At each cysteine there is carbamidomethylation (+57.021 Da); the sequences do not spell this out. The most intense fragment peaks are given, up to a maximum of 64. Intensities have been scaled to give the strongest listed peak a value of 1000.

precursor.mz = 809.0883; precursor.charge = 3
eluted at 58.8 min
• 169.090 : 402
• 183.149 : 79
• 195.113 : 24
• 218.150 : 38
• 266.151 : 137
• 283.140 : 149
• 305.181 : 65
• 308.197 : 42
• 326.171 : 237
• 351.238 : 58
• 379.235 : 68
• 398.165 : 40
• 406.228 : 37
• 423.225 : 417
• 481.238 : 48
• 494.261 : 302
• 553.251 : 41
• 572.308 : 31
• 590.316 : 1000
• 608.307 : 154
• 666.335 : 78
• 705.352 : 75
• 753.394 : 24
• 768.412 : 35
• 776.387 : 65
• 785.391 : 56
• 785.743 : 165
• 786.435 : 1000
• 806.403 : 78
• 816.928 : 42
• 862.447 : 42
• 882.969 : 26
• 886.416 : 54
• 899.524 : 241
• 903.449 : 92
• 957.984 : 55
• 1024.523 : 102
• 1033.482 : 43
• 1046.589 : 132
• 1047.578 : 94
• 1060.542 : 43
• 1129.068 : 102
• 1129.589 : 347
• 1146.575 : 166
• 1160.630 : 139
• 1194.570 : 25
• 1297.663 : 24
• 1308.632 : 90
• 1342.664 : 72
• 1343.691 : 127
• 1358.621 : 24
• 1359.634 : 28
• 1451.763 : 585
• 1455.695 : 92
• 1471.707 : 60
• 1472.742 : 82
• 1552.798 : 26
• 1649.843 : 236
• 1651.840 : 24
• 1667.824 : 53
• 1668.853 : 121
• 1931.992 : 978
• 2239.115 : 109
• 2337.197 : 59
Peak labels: 218.150 [y(2)], 305.181 [y(3)], 406.228 [y(4)], 590.316 [y(6)], 786.435 [y(8)], 899.524 [y(9)], 1046.589 [y(10)], 1160.630 [y(11)], 1451.763 [y(14)], 1552.798 [y(15)], 1649.843 [y(16)], 1931.992 [y(19)], 1129.068 [y(22)^2], 266.151 [b(3)], 379.235 [b(4)], 494.261 [b(5)], 776.387 [b(8)], 572.308 [y(6)-H2O], 768.412 [y(8)-H2O], 816.928 [y(16)-NH3^2], 2337.197 [y(23)-NH3], 957.984 [b(19)-H2O^2], 351.238 [a(4)], 195.113 [internal PP], 283.140 [internal PAN], 308.197 [internal PPL], 326.171 [internal PLD], 398.165 [internal DPAN], 423.225 [internal PPLD], 481.238 [internal PANPT], 553.251 [internal PGHNF], 608.307 [internal PLDPAN], 666.335 [internal PGHNFL]
Peptide: APPLDPANPTPGHNFLPVPSTSAK (0.99)
Modifications: none
Elemental formula: C110H169N29O33
Neutral mass: 2424.243 Da

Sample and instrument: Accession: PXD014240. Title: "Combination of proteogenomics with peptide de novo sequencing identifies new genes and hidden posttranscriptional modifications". The origin of the sample is Sordaria macrospora. Sample details: strain: R19027 (wild type); genotype: wild type; genome: PRJNA391581; material: mycelium; time: 7 days; medium: BMM liquid medium; method: trypsin digestion, pH 8. The peptides result from digestion with trypsin.